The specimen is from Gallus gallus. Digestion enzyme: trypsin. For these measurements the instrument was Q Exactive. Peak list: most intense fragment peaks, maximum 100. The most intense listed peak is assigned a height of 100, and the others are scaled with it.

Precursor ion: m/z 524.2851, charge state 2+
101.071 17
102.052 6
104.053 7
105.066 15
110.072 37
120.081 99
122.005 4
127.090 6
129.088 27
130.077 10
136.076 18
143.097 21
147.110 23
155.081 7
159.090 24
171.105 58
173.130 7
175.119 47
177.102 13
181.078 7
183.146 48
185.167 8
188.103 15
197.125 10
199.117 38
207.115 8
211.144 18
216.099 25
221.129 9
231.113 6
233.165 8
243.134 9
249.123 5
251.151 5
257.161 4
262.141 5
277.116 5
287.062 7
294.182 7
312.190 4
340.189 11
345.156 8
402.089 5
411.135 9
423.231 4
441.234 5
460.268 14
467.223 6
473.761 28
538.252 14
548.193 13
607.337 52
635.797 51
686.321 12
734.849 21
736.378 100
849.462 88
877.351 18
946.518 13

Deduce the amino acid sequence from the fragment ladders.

Neutral mass 1046.556 Da (precursor m/z 524.2851, 2+).

Reading the y ions from the C-terminus, with water plus a proton (19.018) as the start:
y1 175.119: +156.101 = R
y3 460.268: +285.149 = possibly E + R, or V + W (order not shown)
y4 607.337: +147.069 = F
y5 736.378: +129.041 = E
y6 849.462: +113.084 = L/I
y7 946.518: +97.056 = P
Last y ion to whole peptide (MH+): 101.04 = T

The b ions, taken from the N-terminus, build up from a proton (1.007):
b 312.190: +311.183 = a gap, not read here
b 441.234: +129.044 = E

These steps get as far as TPLEF[gap 285.149]R, leaving the gaps open. Mass does not tell L from I, so L stands for either.

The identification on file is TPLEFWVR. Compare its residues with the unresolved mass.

285.149 = WV (calculated 285.148)
Its calculated mass is 1046.555 Da, and the precursor gives 1046.556.

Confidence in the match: 0.99
Ions assigned:
m/z 736.378: y5
m/z 120.081: F immonium
m/z 849.462: y6
m/z 607.337: y4
m/z 175.119: y1
m/z 473.761: y7^2+
m/z 159.090: W immonium
m/z 211.144: internal PL
m/z 460.268: y3
m/z 946.518: y7
m/z 340.189: internal PLE
m/z 243.134: internal LE
m/z 294.182: b3-18
m/z 249.123: internal EF-28
m/z 277.116: internal EF
m/z 441.234: b4
m/z 312.190: b3
m/z 257.161: y2-17